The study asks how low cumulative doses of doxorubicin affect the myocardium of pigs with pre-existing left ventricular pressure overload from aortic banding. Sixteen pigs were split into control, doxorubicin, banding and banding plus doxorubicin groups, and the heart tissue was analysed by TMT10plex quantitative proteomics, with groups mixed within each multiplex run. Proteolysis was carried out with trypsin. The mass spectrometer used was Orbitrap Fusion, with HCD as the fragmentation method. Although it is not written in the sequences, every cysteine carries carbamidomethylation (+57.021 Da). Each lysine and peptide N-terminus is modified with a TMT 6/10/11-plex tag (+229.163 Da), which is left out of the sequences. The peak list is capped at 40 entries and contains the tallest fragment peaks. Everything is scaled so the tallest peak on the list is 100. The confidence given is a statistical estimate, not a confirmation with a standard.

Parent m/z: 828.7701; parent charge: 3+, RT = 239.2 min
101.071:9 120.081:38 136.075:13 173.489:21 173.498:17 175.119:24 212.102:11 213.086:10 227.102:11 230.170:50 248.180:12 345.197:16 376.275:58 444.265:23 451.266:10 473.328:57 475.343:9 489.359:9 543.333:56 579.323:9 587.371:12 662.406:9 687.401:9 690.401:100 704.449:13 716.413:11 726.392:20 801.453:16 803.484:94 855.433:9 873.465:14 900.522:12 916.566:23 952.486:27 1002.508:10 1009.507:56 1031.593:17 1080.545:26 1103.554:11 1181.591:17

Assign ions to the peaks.
mz,ion
175.119,y1
451.266,y3
579.323,y4
726.392,y5
855.433,y6
952.486,y7
1009.507,y8
1080.545,y9
1181.591,y10
345.197,b1
444.265,b2
543.333,b3
690.401,b4
803.484,b5
916.566,b6
1031.593,b7
662.406,a4
227.102,internal PE
101.071,immonium Q
120.081,immonium F
136.075,immonium Y
230.170,whole tag

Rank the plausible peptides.
DVVFLIDGSQTAGPEFQYIR
Certainty: 99%
Other candidates: nothing close

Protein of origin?
Collagen alpha-3(VI) chain (COL6A3, A0A8D0XST9), residues 1232 to 1251; the same sequence is also encoded elsewhere (other genes: 97).

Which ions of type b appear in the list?
b1, b2, b3, b4, b5, b6 and b7.

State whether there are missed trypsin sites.
No.

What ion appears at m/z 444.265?
m/z 444.265 represents b2, namely the first 2 residues (DV), charge 1+.